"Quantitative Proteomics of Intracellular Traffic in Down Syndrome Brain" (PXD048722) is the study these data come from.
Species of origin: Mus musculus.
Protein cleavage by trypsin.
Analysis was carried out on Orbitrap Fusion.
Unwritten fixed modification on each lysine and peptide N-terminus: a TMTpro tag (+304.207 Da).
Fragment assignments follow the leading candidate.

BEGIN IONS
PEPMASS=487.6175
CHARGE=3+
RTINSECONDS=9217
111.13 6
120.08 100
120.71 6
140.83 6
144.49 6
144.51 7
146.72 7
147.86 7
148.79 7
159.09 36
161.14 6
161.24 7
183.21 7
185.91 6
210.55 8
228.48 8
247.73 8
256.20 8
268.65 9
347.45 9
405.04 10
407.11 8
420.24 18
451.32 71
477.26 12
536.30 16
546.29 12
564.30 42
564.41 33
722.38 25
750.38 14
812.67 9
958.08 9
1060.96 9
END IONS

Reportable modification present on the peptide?
No.

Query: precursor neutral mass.
Taking the proton mass 1.00728 off the m/z and then multiplying by 3 gives 1459.831 Da.

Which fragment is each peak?
120.08 (immonium F) | 451.32 (y1) | 564.30 (b3) | 159.09 (immonium W) | 564.41 (y2) | 722.38 (a4) | 420.24 (b1) | 536.30 (a3) | 750.38 (b4) | 546.29 (b3-H2O) | 477.26 (b2)

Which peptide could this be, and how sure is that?
DGSWFLK [confident]

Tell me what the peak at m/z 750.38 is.
Peak at m/z 750.38, assigned b4: the first 4 residues (DGSW), charge 1+.

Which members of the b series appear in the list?
b1, b2, b3 and b4.

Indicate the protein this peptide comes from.
Disks large-associated protein 2 (Dlgap2, Q8BJ42), residues 871 to 877.

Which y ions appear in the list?
y1 and y2.